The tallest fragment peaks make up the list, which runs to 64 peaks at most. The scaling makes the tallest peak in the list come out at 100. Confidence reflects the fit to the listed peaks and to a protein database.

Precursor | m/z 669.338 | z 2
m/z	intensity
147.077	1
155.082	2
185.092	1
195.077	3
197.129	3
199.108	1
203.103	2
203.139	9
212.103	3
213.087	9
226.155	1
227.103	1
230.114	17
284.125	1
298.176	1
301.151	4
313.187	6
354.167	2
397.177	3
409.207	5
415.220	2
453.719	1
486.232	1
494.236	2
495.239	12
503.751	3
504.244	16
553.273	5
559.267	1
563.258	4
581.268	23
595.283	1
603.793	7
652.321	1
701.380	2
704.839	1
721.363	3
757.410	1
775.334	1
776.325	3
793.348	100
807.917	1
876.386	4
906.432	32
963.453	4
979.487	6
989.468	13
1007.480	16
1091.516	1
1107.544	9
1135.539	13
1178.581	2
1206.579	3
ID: RSYSSPDITQAL
Certainty: very strong
PTMs: none
Theoretical neutral mass: 1336.6623 Da
Explained intensity: 88%
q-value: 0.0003
Protein: Ubiquitin carboxyl-terminal hydrolase 8 (Usp8, Q80U87)
Residues: 677-688
Taxon: Mus musculus
Neutral mass: 1336.661 Da
Order not shown by the fragments: R1-S4, P6-D7
Interpreted peaks: 185.092 -> int. SP, 203.139 -> y2, 212.103 -> int. TQ-H2O, 213.087 -> int. PD, 230.114 -> int. TQ, 301.151 -> int. TQA, 313.187 -> y3-H2O, 397.177 -> b7^2+, 415.220 -> y4-NH3, 453.719 -> b8^2+, 494.236 -> b4, 495.239 -> b9-H2O^2+, 504.244 -> b9^2+, 553.273 -> a5, 559.267 -> b10-H2O^2+, 563.258 -> b5-H2O, 581.268 -> b5, 595.283 -> b11-NH3^2+, 603.793 -> b11^2+, 757.410 -> y7, 775.334 -> b7-H2O, 776.325 -> b7-NH3, 793.348 -> b7, 906.432 -> b8, 979.487 -> a9, 989.468 -> b9-H2O, 1007.480 -> b9, 1107.544 -> a10, 1135.539 -> b10, 1178.581 -> a11, 1206.579 -> b11

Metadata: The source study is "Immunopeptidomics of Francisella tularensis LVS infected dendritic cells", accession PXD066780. The spectra come from peptides that were not subjected to protease digestion. These spectra were measured on Q Exactive.